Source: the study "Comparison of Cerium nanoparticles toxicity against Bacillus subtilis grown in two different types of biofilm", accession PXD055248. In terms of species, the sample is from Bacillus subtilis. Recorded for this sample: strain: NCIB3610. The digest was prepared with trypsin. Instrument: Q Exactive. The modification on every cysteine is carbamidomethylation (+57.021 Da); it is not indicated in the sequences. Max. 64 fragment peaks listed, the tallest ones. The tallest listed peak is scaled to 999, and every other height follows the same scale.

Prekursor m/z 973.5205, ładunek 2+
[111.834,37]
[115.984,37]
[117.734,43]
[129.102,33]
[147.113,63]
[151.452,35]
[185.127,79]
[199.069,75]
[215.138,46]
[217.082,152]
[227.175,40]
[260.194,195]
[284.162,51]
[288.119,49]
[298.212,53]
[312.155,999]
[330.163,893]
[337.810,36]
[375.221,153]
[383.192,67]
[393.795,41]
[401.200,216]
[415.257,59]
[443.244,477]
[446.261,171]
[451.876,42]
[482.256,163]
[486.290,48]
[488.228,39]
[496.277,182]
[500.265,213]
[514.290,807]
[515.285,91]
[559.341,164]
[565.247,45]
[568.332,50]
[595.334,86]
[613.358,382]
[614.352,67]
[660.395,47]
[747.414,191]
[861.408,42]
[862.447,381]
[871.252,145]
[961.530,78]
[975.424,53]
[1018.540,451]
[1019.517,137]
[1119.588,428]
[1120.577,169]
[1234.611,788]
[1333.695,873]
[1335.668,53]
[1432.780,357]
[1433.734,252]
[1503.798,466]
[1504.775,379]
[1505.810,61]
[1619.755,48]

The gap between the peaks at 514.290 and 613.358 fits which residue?
Gap of 99.068 observed, consistent with residue mass 99.068 for valine (V).

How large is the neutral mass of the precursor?
The calculation (m/z − 1.00728) × 2 returns 1945.026 Da.

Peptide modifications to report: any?
No, nothing to report.

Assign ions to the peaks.
* 147.113 = y1
* 260.194 = y2
* 375.221 = y3
* 446.261 = y4
* 559.341 = y5
* 660.395 = y6
* 747.414 = y7
* 862.447 = y8
* 961.530 = y9
* 1018.540 = y10
* 1119.588 = y11
* 1234.611 = y12
* 1333.695 = y13
* 1432.780 = y14
* 1503.798 = y15
* 217.082 = b2
* 330.163 = b3
* 443.244 = b4
* 514.290 = b5
* 613.358 = b6
* 129.102 = y1-H2O
* 199.069 = b2-H2O
* 312.155 = b3-H2O
* 496.277 = b5-H2O
* 595.334 = b6-H2O
* 415.257 = a4
* 486.290 = a5
* 185.127 = int(IA)
* 215.138 = int(TL)
* 227.175 = int(LI)
* 298.212 = int(LIA)
* 401.200 = int(TLAD)

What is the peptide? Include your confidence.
{"DTLIAVVDTGVDSTLADLK": "99%"}

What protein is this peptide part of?
Cell wall-associated protease (wprA, P54423), residues 455 to 473.